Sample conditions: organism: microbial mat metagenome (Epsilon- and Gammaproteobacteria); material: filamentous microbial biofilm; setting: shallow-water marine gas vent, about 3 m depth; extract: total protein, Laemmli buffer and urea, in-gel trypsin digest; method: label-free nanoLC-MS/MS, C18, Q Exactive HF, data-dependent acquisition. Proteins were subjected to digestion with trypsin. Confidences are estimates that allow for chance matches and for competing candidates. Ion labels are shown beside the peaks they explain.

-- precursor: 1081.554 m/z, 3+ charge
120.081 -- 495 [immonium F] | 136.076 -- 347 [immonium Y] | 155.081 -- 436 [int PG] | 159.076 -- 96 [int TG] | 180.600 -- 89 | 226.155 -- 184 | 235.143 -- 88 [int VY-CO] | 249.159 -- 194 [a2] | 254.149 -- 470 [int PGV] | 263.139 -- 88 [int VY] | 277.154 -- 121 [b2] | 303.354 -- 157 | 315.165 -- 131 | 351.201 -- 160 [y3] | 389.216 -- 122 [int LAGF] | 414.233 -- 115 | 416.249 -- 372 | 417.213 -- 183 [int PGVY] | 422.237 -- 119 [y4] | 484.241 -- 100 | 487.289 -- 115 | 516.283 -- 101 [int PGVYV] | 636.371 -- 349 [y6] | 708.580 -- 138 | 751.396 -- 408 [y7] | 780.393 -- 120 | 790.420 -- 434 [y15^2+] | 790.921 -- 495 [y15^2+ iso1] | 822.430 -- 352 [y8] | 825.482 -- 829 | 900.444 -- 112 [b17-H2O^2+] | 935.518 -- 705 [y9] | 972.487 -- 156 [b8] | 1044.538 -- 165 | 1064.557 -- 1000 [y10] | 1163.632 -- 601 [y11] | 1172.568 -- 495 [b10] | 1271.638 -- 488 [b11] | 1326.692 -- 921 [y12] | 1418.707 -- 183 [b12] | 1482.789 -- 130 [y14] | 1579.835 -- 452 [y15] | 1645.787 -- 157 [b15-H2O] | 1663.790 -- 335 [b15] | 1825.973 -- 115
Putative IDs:
1. YLSQPFHVAEVFTGSPGVYVELADTLAGFK | 99%
Chemical formula: C153H224N34O44; Calculated mass: 3241.6336 Da; Bonds covered: 16 of 29; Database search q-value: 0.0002; Residues the ladder does not order: Y1-L2, S3-V8, A9-E10, T13-S15, G17-V18, T25-L26, G28-K30